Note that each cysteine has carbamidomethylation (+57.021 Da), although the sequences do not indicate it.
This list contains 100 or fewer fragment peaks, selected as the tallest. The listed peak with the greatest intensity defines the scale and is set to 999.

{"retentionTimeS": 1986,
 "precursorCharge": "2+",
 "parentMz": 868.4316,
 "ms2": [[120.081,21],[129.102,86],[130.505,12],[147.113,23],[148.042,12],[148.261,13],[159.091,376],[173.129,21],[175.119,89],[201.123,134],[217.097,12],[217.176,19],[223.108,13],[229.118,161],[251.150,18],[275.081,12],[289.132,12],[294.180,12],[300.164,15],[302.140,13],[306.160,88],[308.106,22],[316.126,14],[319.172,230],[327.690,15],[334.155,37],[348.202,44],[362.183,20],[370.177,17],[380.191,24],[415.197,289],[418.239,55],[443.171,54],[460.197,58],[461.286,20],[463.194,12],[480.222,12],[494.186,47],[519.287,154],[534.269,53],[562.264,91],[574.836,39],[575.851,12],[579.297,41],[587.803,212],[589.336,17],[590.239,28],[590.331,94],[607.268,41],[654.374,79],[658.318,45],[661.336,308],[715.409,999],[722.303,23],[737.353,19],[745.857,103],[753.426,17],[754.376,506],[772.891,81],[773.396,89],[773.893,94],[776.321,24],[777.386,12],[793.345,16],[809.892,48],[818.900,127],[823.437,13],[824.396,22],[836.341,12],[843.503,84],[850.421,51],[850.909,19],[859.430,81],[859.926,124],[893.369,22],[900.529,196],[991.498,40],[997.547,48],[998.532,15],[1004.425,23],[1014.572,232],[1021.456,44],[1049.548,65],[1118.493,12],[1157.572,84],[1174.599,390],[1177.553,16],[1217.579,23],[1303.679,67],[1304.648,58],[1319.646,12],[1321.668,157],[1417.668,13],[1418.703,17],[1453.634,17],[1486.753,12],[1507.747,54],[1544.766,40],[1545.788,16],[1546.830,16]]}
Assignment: VEWFCNGKPVTVGSR (prob. 99%)
Molecular formula: C77H118N22O22S; Explained intensity: 78%; Species: Psylliodes chrysocephalus; Precursor neutral mass: 1734.849 Da; Order taken from the database: P9-V10, G13-S14
Fragment annotation:
mz,ion
120.081,immonium F
159.091,immonium W
175.119,y1
201.123,a2
229.118,b2
275.081,int. CN
300.164,int. NGK
306.160,int. WF-CO
308.106,int. FC
316.126,int. EW
319.172,y3
334.155,int. WF
415.197,b3
418.239,y4
460.197,int. CNGK
463.194,int. EWF
494.186,int. WFC
519.287,y5
534.269,a4
562.264,b4
587.803,y11(2+)
661.336,y12(2+)
715.409,y7
722.303,b5
745.857,y13-NH3(2+)
754.376,y13(2+)
809.892,y14-H2O(2+)
818.900,y14(2+)
836.341,b6
843.503,y8
859.430,p-H2O(2+)
859.926,p-NH3(2+)
893.369,b7
900.529,y9
997.547,y10-NH3
1004.425,b8-NH3
1014.572,y10
1021.456,b8
1157.572,y11-NH3
1174.599,y11
1217.579,b10
1304.648,y12-NH3
1321.668,y12
1507.747,y13

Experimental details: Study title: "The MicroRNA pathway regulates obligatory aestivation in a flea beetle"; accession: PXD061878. The sample comes from Psylliodes chrysocephalus. The sample: material: whole body, adult females (pool of 4). Protein cleavage by trypsin. Fragment spectra were generated by HCD and measured on Q Exactive.